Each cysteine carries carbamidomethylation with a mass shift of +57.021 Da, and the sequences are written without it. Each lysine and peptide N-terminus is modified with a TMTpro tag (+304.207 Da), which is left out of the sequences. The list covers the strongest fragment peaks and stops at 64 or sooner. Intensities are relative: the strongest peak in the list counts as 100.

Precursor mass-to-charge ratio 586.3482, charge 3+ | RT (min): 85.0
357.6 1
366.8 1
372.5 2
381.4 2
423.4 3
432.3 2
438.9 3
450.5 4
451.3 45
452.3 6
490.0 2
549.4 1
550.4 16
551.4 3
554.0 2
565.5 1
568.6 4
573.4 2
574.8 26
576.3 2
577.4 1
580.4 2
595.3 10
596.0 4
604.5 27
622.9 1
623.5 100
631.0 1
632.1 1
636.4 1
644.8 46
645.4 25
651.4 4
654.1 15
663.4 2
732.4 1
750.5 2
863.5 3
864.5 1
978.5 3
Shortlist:
1. VATSSLDQTVK, probability 0.99
Modified residues: only the fixed ones
Molecular formula: C64[13C]14H135N15[15N]4O25
Calculated monoisotopic mass: 1756.0228 Da
Error: +0.0 ppm
Explained intensity: 50%
Bonds covered: 6 of 10
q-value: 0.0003
Protein: WD repeat-containing protein 18 (WDR18, Q9BV38)
Organism: Homo sapiens
Neutral mass: 1756.023 Da
Residues the ladder does not order: V1-S5
Annotated peaks:
423.4: b6-H2O++
438.9: y5-H2O++
451.3: y1
452.3: y1 isotope
490.0: b7++
550.4: y2
551.4: y2 isotope
595.3: b9-H2O++
604.5: b9++
644.8: b10-H2O++
651.4: y3
654.1: b10++
750.5: b5
863.5: b6
864.5: b6 isotope
978.5: b7

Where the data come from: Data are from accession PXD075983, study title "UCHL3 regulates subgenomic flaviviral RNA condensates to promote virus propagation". The sample material stems from Homo sapiens. Sample details: strain: HEK293; material: streptavidin pulldown of cell lysate; extract: biotinylated proteins (BASU proximity labelling, streptavidin enrichment); mixed conditions: ZIKV sfRNA-BoxB or control RNA motif, Zika virus or mock infection. The protease here was trypsin. Fragment spectra were generated by CID and measured on Q Exactive HF. The fragment scans are low resolution (about ±0.5 m/z).